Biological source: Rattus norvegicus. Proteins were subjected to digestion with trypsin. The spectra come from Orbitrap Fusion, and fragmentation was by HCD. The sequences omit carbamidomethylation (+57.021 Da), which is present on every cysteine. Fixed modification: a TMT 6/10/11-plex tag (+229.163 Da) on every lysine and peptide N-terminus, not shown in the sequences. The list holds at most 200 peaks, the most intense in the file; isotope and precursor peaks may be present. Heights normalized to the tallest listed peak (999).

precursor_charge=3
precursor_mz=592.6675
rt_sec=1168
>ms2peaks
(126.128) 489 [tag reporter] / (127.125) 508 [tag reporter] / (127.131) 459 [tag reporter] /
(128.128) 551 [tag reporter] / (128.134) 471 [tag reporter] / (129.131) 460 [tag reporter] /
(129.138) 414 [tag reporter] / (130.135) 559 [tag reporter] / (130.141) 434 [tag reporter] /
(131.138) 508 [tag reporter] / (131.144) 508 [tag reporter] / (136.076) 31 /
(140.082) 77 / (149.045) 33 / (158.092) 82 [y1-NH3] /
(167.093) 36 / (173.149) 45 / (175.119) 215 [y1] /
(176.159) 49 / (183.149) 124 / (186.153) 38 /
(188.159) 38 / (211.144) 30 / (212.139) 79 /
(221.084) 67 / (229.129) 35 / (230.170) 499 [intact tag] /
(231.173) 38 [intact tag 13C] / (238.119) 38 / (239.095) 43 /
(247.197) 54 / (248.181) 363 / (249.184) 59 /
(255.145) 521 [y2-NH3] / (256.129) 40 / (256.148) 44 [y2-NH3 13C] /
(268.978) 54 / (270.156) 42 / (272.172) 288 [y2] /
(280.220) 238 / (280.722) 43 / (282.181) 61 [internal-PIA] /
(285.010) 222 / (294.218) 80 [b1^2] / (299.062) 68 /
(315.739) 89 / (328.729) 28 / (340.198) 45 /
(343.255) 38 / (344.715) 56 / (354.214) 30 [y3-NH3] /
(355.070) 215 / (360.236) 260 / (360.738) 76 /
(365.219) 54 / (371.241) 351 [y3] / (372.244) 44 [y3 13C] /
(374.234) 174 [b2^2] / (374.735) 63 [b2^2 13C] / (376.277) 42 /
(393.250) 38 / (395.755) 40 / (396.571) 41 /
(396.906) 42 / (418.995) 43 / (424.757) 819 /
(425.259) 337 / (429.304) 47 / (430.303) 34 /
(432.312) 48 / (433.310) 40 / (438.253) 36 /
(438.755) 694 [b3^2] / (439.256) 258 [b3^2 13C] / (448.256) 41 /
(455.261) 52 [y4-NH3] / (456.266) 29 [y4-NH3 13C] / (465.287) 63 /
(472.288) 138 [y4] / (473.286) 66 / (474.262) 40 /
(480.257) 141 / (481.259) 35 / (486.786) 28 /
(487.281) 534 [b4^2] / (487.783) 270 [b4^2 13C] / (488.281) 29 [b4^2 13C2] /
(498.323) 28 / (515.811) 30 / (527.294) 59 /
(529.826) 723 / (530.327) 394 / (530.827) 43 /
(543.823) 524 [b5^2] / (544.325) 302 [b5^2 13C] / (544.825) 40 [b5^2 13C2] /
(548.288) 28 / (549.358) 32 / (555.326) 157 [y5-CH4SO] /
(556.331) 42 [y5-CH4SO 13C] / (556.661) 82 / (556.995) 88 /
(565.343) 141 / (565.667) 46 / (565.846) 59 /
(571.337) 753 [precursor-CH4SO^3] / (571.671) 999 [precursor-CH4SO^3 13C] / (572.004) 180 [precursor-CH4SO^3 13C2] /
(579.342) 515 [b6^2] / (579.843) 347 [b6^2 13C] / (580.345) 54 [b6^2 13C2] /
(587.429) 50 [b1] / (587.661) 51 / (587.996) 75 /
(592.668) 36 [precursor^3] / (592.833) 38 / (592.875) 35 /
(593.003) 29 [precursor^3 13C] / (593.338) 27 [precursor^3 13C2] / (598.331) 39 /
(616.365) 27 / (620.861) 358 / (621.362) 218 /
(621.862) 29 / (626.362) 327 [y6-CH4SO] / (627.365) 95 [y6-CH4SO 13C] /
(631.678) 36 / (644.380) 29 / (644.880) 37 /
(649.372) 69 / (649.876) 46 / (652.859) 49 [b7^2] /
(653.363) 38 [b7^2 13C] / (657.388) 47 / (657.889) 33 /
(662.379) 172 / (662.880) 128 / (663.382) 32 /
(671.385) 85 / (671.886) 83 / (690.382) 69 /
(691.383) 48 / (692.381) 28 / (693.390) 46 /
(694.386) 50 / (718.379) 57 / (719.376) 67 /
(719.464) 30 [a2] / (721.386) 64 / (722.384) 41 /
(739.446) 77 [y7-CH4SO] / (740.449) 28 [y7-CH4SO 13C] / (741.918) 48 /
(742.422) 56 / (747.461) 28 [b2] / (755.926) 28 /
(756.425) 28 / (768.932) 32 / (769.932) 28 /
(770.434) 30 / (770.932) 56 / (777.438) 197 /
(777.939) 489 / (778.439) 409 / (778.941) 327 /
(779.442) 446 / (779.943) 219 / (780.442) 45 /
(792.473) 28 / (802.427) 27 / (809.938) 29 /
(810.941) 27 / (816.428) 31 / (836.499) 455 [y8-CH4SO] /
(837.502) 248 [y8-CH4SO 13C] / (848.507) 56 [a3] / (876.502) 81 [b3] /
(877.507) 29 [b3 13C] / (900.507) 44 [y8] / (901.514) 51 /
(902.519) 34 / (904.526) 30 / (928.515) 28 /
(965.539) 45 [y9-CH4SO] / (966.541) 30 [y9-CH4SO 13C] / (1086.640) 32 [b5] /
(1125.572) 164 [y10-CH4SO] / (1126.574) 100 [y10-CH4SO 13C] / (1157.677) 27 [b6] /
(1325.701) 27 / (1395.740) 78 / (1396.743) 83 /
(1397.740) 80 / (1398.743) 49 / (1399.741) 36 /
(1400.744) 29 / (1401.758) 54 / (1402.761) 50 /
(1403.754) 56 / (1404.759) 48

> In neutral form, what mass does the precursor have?
Neutral mass: 1774.981 Da; formula: (m/z − 1.00728) × 3.

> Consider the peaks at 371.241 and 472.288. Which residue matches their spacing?
The gap comes to 101.047. The residue that fits is threonine (T), residue mass 101.048.

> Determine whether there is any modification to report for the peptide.
Yes. To report: oxidation on M7.

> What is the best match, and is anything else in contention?
KCEPIAM(ox)TVPR (0.99)

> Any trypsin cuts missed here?
1 altogether: after K1.